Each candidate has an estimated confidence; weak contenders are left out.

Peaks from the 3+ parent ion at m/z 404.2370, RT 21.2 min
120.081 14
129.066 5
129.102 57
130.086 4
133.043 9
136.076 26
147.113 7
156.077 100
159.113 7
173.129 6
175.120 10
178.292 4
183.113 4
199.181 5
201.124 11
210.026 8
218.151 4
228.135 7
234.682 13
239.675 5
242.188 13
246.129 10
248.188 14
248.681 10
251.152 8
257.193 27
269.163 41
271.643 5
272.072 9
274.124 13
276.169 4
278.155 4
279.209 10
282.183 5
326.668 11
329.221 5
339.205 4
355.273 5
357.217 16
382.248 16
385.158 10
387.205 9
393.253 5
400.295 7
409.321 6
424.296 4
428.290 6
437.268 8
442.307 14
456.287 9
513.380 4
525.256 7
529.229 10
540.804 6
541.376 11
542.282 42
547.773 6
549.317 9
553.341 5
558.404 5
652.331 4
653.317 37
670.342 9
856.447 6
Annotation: y1 +H at 156.077 | y2 +L at 269.163 | y3 +L at 382.248 | y4 +C(+57.02) at 542.282 | y4++ at 271.643 | y5 +Q at 670.342 | y7 +SV at 856.447 | y9++ +KL at 549.317 | b2 +LK at 242.188 | b3 +L at 355.273 | b4 +S at 442.307 | b5 +V at 541.376 | y2-H2O at 251.152 | y5-NH3 at 653.317 | y9-NH3++ at 540.804 | b4-H2O at 424.296 | a5 at 513.380 | internal-LS-CO at 173.129 | internal-LS-H2O at 183.113 | internal-LS at 201.124 | internal-VQ at 228.135 | internal-C(+57.02)L-CO at 246.129 | internal-C(+57.02)L at 274.124 | internal-KLS at 329.221 | internal-KLSV at 428.290 | C(cam) immonium at 133.043
Sequences that fit:
- LKLSVQC(+57.02)LLH	confident
Molecular formula: C54H95N15O14S; Precursor error: -1.0 ppm; Share of listed intensity explained: 52%; Measured neutral mass: 1209.689 Da; Stretches of unproven order: none

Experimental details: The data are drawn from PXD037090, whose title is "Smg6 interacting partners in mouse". Species sampled: Mus musculus. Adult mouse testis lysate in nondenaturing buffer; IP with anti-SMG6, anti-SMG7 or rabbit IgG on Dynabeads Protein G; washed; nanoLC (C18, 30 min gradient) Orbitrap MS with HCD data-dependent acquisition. Conditions of this sample: material: chromatoid body from testis; genotype: control (Smg6 floxed, Ngn3-Cre negative); extract: DDX4 immunoprecipitation (chromatoid body isolation). The enzyme used for digestion was trypsin. Note that the data were acquired on LTQ Orbitrap Elite with HCD fragmentation.